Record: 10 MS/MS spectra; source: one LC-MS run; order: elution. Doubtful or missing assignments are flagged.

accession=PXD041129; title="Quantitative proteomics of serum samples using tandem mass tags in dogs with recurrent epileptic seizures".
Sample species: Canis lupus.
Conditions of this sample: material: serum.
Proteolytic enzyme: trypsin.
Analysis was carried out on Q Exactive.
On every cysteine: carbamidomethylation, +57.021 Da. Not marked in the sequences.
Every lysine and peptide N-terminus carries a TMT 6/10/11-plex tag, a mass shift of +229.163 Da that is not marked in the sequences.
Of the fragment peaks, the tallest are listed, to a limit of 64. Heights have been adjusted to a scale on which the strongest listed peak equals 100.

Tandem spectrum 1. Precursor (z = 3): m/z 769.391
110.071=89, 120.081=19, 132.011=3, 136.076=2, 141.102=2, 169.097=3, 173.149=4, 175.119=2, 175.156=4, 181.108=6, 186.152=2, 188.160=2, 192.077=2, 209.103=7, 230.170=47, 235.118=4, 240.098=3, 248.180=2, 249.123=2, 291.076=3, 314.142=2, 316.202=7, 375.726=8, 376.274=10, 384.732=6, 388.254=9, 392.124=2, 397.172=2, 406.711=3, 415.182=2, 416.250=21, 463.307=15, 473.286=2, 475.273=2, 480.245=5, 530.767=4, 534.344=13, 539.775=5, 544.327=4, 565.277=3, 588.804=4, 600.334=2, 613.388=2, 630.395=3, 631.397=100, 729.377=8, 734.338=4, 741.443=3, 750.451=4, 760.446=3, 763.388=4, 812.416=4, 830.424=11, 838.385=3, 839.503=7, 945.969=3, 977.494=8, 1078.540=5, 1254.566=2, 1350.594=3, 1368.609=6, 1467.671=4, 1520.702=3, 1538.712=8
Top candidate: unidentified

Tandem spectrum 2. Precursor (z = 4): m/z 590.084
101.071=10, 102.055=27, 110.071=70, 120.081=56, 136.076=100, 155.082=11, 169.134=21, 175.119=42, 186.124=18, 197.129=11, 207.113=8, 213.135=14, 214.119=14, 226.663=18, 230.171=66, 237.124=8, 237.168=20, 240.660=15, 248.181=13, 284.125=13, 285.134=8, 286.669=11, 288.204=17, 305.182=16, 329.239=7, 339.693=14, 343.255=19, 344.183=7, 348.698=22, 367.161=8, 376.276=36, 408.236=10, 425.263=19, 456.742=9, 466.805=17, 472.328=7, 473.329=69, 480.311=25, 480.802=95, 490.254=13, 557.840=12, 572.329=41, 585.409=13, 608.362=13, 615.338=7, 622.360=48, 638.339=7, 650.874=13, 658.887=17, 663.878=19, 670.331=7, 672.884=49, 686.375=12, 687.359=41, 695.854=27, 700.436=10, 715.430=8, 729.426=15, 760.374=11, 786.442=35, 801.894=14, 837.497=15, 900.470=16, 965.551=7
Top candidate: MELKPGETLNVN[+0.9840]FHLR - 0.99
What each peak is:
- immonium E, 102.055
- immonium H, 110.071
- immonium F, 120.081
- PG internal, 155.082
- y1, 175.119
- NV-CO internal, 186.124
- y3++, 213.135
- NV internal, 214.119
- intact tag, 230.171
- PGE internal, 284.125
- FH internal, 285.134
- y4++, 286.669
- y2, 288.204
- y5++, 344.183
- y3-NH3, 408.236
- y3, 425.263
- b4++, 480.802
- b2, 490.254
- b6++, 557.840
- y4, 572.329
- b7++, 622.360
- b8-H2O++, 663.878
- y5-NH3, 670.331
- b8++, 672.884
- y5, 687.359
- b9++, 729.426
- b10++, 786.442
- y7, 900.470

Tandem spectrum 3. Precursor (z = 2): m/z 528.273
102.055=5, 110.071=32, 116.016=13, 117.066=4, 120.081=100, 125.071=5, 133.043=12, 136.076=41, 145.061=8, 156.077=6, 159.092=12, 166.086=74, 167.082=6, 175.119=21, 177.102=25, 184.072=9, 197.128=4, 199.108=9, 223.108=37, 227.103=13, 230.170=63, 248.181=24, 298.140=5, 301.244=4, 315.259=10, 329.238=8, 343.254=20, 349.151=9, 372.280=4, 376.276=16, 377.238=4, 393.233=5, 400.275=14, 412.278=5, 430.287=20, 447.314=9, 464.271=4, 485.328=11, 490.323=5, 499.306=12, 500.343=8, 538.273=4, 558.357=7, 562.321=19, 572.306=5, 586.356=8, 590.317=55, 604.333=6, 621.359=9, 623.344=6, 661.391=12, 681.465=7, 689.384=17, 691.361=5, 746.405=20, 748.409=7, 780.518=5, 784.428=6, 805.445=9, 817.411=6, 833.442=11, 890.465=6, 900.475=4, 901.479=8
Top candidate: LSCVGSGF - 0.99
What each peak is:
- GS-CO internal, 117.066
- immonium F, 120.081
- immonium C(cam), 133.043
- GS internal, 145.061
- y1, 166.086
- y2, 223.108
- intact tag, 230.170
- a1, 315.259
- b1, 343.254
- y4-H2O, 349.151
- b2-H2O, 412.278
- b2, 430.287
- a3, 562.321
- b3-H2O, 572.306
- b3, 590.317
- a4, 661.391
- b4, 689.384
- b5, 746.405
- a6, 805.445
- b6, 833.442
- b7, 890.465

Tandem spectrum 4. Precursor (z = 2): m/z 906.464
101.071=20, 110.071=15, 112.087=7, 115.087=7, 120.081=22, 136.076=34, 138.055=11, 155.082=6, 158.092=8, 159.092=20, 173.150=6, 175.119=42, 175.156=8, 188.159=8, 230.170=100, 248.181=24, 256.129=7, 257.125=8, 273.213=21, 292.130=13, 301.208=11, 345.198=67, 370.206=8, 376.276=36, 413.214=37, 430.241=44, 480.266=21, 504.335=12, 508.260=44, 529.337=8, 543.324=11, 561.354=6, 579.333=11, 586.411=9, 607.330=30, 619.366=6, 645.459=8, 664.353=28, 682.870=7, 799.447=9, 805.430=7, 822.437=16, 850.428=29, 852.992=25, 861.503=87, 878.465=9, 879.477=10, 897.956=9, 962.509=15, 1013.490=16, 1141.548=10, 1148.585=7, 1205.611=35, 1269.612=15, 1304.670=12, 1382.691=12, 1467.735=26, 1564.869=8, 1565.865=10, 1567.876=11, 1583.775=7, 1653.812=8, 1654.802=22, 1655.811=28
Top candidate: DYVGWYQQLPGTR - 0.99
What each peak is:
- immonium Q, 101.071
- immonium R-NH3, 112.087
- immonium Y, 136.076
- PG internal, 155.082
- y1-NH3, 158.092
- immonium W, 159.092
- y1, 175.119
- intact tag, 230.170
- PGT internal, 256.129
- QQ internal, 257.125
- YQ internal, 292.130
- b1, 345.198
- QQL internal, 370.206
- y4-NH3, 413.214
- y4, 430.241
- a2, 480.266
- b2, 508.260
- y5, 543.324
- a3, 579.333
- b3, 607.330
- b4, 664.353
- y7, 799.447
- a5, 822.437
- b5, 850.428
- precursor-NH3++, 897.956
- y8, 962.509
- b6, 1013.490
- b7, 1141.548
- y9, 1148.585
- y10, 1205.611
- b8, 1269.612
- y11, 1304.670
- b9, 1382.691
- y12, 1467.735

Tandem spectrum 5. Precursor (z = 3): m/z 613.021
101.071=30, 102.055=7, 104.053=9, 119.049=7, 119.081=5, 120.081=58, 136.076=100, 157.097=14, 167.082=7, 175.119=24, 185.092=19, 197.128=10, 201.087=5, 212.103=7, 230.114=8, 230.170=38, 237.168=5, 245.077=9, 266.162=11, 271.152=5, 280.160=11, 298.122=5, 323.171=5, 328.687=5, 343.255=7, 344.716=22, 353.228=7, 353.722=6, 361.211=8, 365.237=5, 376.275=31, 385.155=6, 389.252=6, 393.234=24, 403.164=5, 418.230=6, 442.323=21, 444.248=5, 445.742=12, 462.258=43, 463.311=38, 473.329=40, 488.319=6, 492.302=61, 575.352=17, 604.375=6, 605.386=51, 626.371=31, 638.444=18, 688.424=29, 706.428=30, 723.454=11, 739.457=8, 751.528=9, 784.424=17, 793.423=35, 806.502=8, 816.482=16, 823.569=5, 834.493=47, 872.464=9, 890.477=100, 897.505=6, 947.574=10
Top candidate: YVLTQLPSMSVTLR - 0.99
What each peak is:
- immonium Q, 101.071
- immonium M, 104.053
- immonium Y, 136.076
- PS-CO internal, 157.097
- PS-H2O internal, 167.082
- y1, 175.119
- PS internal, 185.092
- TQ-H2O internal, 212.103
- TQ internal, 230.114
- intact tag, 230.170
- a1, 365.237
- y3, 389.252
- b1, 393.234
- PSMS internal, 403.164
- y8++, 445.742
- y4, 488.319
- b2, 492.302
- y5, 575.352
- b3, 605.386
- b4-H2O, 688.424
- b4, 706.428
- y7, 793.423
- a5, 806.502
- b5-H2O, 816.482
- b5, 834.493
- y8-H2O, 872.464
- y8, 890.477
- b6, 947.574

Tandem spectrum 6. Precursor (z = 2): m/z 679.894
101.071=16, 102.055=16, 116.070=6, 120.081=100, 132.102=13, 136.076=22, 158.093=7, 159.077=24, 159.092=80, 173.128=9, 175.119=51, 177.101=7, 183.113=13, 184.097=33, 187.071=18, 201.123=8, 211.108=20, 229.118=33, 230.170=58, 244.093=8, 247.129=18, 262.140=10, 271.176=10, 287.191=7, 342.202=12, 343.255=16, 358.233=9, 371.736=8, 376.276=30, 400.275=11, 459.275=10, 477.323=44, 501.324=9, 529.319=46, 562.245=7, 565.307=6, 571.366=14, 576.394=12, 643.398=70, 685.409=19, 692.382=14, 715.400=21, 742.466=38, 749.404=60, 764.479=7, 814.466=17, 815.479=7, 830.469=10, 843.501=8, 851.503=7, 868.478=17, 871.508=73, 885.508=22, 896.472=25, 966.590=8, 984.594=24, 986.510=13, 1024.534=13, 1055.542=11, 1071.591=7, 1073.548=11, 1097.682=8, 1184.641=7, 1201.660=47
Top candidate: GLQ[+0.9840]WVAWIR - 0.99
What each peak is:
- y1-NH3, 158.093
- immonium W, 159.092
- y1, 175.119
- intact tag, 230.170
- y2-NH3, 271.176
- b1, 287.191
- b2, 400.275
- a3, 501.324
- b3, 529.319
- b4, 715.400
- b5, 814.466
- y6, 830.469
- b6-NH3, 868.478
- b6, 885.508
- b7, 1071.591

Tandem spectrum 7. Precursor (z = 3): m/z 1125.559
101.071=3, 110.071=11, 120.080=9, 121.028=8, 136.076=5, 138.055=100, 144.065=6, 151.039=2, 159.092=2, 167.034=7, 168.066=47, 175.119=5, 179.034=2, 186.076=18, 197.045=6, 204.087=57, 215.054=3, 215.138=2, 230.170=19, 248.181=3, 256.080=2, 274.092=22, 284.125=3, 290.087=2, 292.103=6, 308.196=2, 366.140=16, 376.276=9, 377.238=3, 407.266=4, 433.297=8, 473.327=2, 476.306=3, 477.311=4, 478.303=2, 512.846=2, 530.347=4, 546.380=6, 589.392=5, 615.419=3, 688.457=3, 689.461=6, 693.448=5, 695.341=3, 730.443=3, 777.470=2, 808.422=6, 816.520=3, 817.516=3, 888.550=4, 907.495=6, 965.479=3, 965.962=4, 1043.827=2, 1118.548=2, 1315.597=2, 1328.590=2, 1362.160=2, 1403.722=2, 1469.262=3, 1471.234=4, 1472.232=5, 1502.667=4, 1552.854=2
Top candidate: CSAFLVLSALLTDNHGATYAFSGSHYWR selected as M+1 - 0.55
What each peak is:
- immonium H, 110.071
- immonium F, 120.080
- immonium Y, 136.076
- immonium W, 159.092
- y1, 175.119
- intact tag, 230.170
- b4, 695.341
- b5, 808.422
- b6, 907.495
- y13, 1502.667

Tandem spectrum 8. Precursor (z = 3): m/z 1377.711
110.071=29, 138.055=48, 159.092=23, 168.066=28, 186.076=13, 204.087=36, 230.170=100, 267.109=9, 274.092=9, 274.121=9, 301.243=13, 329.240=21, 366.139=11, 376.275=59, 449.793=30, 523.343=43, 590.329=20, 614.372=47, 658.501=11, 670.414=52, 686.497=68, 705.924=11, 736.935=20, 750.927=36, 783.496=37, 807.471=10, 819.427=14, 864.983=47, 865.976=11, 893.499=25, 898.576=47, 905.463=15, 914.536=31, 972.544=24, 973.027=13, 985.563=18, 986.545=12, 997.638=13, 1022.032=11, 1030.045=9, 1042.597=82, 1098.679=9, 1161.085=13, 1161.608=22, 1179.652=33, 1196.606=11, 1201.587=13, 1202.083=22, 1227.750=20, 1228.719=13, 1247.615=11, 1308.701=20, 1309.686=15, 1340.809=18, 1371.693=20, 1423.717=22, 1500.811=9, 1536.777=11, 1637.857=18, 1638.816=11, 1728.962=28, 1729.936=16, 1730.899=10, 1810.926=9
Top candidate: VKPDVTELCLDGWSFDATTLDEHGAMLFFK selected as M+1 - 0.99
What each peak is:
- immonium H, 110.071
- immonium W, 159.092
- intact tag, 230.170
- EH internal, 267.109
- LC internal, 274.121
- a1, 301.243
- b1, 329.240
- y1, 376.275
- b4++, 449.793
- y2, 523.343
- y8++, 590.329
- b7++, 614.372
- a2, 658.501
- y3, 670.414
- b2, 686.497
- b9++, 750.927
- y4, 783.496
- b10++, 807.471
- y12++, 819.427
- b11++, 864.983
- b12++, 893.499
- b4, 898.576
- y14++, 905.463
- y5, 914.536
- y6, 985.563
- b13++, 986.545
- b5, 997.638
- b14++, 1030.045
- y7, 1042.597
- b6, 1098.679
- b16++, 1161.085
- y8, 1179.652
- b17++, 1196.606
- y19++, 1201.587
- y19++ isotope, 1202.083
- b7, 1227.750
- y9, 1308.701
- b8, 1340.809
- precursor-NH3+++, 1371.693
- y10, 1423.717
- y12, 1637.857
- b11, 1728.962

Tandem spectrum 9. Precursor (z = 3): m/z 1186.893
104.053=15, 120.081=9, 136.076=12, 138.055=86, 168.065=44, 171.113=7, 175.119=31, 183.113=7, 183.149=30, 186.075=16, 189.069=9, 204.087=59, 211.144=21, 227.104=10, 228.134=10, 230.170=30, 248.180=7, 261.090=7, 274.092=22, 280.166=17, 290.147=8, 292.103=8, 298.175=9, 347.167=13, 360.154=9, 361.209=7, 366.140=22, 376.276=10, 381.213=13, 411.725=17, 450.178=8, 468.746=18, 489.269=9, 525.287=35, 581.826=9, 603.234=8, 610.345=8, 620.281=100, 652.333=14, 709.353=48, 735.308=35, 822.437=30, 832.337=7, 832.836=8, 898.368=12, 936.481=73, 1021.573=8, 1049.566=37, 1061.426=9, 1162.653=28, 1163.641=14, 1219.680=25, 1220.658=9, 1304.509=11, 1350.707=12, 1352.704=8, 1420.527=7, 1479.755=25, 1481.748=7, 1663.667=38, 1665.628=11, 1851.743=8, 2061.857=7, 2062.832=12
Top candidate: MAGYGINILGM[+15.9949]EPLSTPFDNEYYN[+0.9840]GLCDR selected as M+2 - 0.90
What each peak is:
- immonium M, 104.053
- immonium F, 120.081
- immonium Y, 136.076
- GI internal, 171.113
- y1, 175.119
- PL-CO internal, 183.149
- PL internal, 211.144
- EP internal, 227.104
- IN internal, 228.134
- intact tag, 230.170
- PLS-H2O internal, 280.166
- y2, 290.147
- PLS internal, 298.175
- PFD internal, 360.154
- b1, 361.209
- y3, 450.178
- b3, 489.269
- y5, 620.281
- b4, 652.333
- b5, 709.353
- y6, 735.308
- b6, 822.437
- y13++, 832.337
- y13++ isotope, 832.836
- y7, 898.368
- b7, 936.481
- a8, 1021.573
- b8, 1049.566
- y8, 1061.426
- b9, 1162.653
- b10, 1219.680
- y10, 1304.509
- y13, 1663.667
- y15, 1851.743

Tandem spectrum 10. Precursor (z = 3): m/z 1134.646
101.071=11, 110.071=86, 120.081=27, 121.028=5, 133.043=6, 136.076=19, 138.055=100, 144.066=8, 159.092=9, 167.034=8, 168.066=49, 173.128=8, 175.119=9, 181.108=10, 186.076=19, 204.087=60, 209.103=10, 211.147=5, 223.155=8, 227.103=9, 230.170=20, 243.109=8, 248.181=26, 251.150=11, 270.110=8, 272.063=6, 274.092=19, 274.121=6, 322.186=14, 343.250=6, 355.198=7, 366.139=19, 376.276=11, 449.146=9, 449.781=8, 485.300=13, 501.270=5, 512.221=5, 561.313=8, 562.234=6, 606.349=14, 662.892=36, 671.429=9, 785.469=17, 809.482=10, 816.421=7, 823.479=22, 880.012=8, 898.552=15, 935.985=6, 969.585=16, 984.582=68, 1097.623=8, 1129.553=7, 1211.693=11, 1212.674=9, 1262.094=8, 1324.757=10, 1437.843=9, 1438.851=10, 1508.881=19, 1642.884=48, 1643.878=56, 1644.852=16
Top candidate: LQSLNLAQNLLAHLPEGLFDPLGSLQTLR selected as M+1 - 0.90
What each peak is:
- immonium Q, 101.071
- immonium H, 110.071
- immonium F, 120.081
- y1, 175.119
- intact tag, 230.170
- LAH internal, 322.186
- b1, 343.250
- PLGS internal, 355.198
- b4, 671.429
- b5, 785.469
- b13++, 823.479
- b14++, 880.012
- b6, 898.552
- b7, 969.585
- y9, 984.582
- b9, 1211.693
- b10, 1324.757
- b11, 1437.843
- b11 isotope, 1438.851
- b12, 1508.881
- y15, 1642.884
- y15 isotope, 1643.878